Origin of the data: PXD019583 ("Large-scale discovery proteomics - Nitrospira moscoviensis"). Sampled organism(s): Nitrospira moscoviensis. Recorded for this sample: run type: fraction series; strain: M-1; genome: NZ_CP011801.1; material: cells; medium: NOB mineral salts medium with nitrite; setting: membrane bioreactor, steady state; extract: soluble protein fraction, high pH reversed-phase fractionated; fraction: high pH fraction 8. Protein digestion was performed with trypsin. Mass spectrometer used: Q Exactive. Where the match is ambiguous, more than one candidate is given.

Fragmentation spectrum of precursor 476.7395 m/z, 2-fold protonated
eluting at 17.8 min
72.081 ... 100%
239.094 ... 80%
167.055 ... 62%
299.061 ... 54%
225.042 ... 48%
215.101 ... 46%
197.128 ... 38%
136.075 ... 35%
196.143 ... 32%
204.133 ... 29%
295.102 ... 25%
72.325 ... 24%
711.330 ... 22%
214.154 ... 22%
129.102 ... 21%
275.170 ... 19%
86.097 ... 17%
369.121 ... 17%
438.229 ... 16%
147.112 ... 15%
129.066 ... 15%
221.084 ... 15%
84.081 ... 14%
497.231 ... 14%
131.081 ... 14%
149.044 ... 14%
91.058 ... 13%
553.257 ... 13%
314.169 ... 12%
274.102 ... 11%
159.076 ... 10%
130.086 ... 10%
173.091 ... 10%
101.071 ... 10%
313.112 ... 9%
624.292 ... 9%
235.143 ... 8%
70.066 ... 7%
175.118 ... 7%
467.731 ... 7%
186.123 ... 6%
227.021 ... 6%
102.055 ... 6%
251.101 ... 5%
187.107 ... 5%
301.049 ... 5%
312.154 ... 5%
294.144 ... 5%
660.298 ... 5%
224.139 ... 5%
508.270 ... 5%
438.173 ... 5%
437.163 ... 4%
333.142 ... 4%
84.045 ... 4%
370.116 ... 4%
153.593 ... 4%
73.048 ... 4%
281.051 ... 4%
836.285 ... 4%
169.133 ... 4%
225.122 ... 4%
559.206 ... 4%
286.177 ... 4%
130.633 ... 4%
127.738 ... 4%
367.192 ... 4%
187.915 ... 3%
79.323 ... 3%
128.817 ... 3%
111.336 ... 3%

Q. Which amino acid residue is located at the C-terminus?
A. K, that is, lysine.

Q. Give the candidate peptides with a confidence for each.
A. QISADYAGK [0.99]

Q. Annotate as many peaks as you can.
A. 84.045 Imm-Q-NH3, 84.081 Imm-K-NH3, 86.097 Imm-L/I, 101.071 a1, 129.102 y1-H2O, 130.086 y1-NH3, 136.075 Imm-Y, 147.112 y1, 186.123 y2-H2O, 187.107 y2-NH3, 204.133 y2, 214.154 a2, 224.139 b2-H2O, 225.122 b2-NH3, 274.102 internal SAD, 275.170 y3, 312.154 b3-NH3, 437.163 internal SADY, 438.229 y4, 467.731 precursor-H2O++, 497.231 b5-H2O, 553.257 y5, 624.292 y6, 660.298 b6-H2O, 711.330 y7

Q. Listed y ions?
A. y1, y2, y3, y4, y5, y6 and y7.

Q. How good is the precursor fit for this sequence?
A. We calculate m/z 476.7404, so the error is -1.8 ppm.